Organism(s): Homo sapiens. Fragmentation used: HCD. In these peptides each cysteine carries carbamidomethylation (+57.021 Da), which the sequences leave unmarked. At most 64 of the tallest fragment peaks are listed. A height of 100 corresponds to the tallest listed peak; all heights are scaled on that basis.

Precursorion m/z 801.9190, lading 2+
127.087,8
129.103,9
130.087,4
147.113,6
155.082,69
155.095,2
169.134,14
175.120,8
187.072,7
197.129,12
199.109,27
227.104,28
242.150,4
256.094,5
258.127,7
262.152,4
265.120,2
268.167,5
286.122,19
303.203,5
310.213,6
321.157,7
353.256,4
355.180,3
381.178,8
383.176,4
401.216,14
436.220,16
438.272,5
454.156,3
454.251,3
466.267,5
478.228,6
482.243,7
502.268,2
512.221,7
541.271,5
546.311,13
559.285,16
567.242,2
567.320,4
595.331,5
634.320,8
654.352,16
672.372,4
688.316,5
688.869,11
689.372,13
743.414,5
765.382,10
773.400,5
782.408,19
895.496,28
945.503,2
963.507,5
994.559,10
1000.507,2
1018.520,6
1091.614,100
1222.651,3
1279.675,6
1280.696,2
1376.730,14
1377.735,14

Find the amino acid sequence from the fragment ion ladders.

Converting the precursor at m/z 801.9190 (2+) to neutral mass gives 1601.823 Da.

y ladder from the C-terminus, baseline water + proton = 19.018:
y1 147.113: +128.095 = K
y? 303.203: +156.090 = a gap that could be R, or G + V
y? 466.267: +163.064 = Y
y? 567.320: +101.053 = T
y? 654.352: +87.032 = S
y? 782.408: +128.056 = Q
y? 895.496: +113.088 = L/I
y? 994.559: +99.063 = V
y? 1091.614: +97.055 = P
y? 1222.651: +131.037 = M
y? 1279.675: +57.024 = G
y? 1376.730: +97.055 = P
Step from the last y ion to MH+: 226.10 = a gap that could be E + P

Start at 1.007 (a proton) and follow the b series from the N-terminus:
b2 227.104: +226.097 = a gap that could be E + P
b4 381.178: +154.074 = a gap that could be G + P
b5 512.221: +131.043 = M

What the steps support is <226.097>PGMPVLQSTY<156.090>K; they leave the rest open. L = Leu or Ile.

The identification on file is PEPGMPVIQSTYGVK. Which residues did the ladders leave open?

PE accounts for the 226.097 gap (calc. 226.095).
GV accounts for the 156.090 gap (calc. 156.090).
Peptide mass: 1601.812 Da (calculated).

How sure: almost certain
Peak labels:
127.087,internal PG-28
129.103,y(1)-18
130.087,y(1)-17
147.113,y(1)
155.082,internal PG
169.134,internal PV-28
197.129,internal PV
199.109,a(2)
227.104,b(2)
242.150,internal IQ
265.120,internal TY
286.122,internal PGM
303.203,y(3)
310.213,internal PVI
381.178,b(4)
383.176,internal PGMP
438.272,internal PVIQ
466.267,y(4)
482.243,internal PGMPV
512.221,b(5)
546.311,y(10)^2
567.320,y(5)
595.331,internal PGMPVI
654.352,y(6)
688.869,y(13)^2
689.372,y(13)^2+i
765.382,y(7)-17
782.408,y(7)
895.496,y(8)
994.559,y(9)
1091.614,y(10)
1222.651,y(11)
1279.675,y(12)
1376.730,y(13)
1377.735,y(13)+i